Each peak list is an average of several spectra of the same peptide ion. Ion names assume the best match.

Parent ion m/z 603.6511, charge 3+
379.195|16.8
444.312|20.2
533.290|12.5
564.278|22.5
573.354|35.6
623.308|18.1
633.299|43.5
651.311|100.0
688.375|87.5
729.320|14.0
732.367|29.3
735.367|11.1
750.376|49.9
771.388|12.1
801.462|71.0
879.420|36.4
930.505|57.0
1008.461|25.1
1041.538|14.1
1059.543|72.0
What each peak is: y4 = 444.312 | y5 = 573.354 | y6 = 688.375 | y7 = 801.462 | y8 = 930.505 | y9 = 1059.543 | b5 = 564.278 | b6 = 651.311 | b7 = 750.376 | b8 = 879.420 | b9 = 1008.461 | y9-H2O = 1041.538 | y14-NH3(2+) = 771.388 | b6-H2O = 633.299 | b7-H2O = 732.367
Candidate: LHQANSVEELDELIAK
ID confidence: secure
Modified residues: none
Elemental formula: C78H129N21O28
Calculated monoisotopic mass: 1807.9316 Da
Cleavages seen: 8 of 15
Order not fixed by the main ion series: L1-N5, L13-K16

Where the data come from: Material from Zea mays was analysed. Peptide fragmentation: CID.